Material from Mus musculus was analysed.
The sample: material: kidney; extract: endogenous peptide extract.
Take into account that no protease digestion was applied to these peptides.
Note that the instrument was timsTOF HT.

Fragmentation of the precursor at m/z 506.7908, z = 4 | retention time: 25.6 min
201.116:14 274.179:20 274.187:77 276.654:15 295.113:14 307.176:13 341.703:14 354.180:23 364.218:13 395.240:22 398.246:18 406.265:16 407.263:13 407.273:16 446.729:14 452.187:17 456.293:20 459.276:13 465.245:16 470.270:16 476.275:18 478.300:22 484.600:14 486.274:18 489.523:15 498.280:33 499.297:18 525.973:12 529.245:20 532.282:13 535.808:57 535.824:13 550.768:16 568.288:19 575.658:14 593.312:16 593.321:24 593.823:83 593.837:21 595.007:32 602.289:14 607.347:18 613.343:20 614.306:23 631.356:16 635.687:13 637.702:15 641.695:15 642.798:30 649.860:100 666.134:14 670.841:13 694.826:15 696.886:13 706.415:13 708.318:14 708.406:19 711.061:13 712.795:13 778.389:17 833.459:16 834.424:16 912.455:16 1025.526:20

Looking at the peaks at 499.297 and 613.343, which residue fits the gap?
Subtraction gives 114.046, which matches the residue mass of asparagine (N) (114.043).

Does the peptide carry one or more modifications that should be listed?
Negative.

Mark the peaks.
y2 274.187; b6^2+ 307.176; b4-NH3 354.180; b13^3+ 470.270; y8^2+ 486.274; b5 499.297; y9^2+ 535.808; y15^3+ 575.658; y10^2+ 593.321; b6 613.343; y11^2+ 649.860; y12^2+ 706.415; b7-H2O 708.406

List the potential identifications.
NKGAKNILDVARQLNDVR (prob. 99%)

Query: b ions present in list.
b5, b6 and b13.

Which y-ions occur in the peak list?
y2, y8, y9, y10, y11, y12 and y15.

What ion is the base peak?
m/z 649.860 is due to y11^2+, that is, the last 11 residues (LDVARQLNDVR), charge 2+.